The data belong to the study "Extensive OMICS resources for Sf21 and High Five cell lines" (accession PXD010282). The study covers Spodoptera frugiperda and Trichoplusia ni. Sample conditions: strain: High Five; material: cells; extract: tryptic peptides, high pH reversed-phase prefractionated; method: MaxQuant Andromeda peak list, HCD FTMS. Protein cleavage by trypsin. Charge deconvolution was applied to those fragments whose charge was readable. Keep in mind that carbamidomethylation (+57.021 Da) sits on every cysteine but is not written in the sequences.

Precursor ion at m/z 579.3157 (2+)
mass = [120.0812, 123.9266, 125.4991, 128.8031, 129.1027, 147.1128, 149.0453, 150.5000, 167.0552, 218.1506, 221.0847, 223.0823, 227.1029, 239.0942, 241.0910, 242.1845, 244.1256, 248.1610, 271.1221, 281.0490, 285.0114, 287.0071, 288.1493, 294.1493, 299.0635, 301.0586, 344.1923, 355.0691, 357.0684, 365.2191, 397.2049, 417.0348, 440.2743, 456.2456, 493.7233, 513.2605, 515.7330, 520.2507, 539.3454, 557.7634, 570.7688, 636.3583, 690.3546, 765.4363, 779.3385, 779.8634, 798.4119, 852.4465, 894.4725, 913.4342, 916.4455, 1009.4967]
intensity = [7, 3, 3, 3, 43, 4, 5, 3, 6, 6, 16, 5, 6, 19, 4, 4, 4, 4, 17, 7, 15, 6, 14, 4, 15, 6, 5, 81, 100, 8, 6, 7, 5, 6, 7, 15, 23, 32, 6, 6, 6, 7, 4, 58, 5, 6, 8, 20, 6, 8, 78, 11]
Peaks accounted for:
y1 +K: 147.1128
y2 +M[Oxidation]: 294.1493
y4 +PE: 520.2507
y6 +AV: 690.3546
y8 +PE: 916.4455
b2 +KI: 242.1845
y1-H2O: 129.1027
y4-CH4SO: 456.2456
y8-CH4SO: 852.4465
Hits:
  KIPEAVPEM[Oxidation]K (near certain, 99%)
Modifications: oxidation on M9 | Molecular formula: C51H88N12O16S | Matched intensity: 26% | Bond coverage: 5 of 9 | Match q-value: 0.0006 | Protein: Proteasome-associated protein ECM29 homolog (LOC113495072, A0A7E5VME0) | Residues: 418-427 | Precursor neutral mass: 1156.617 Da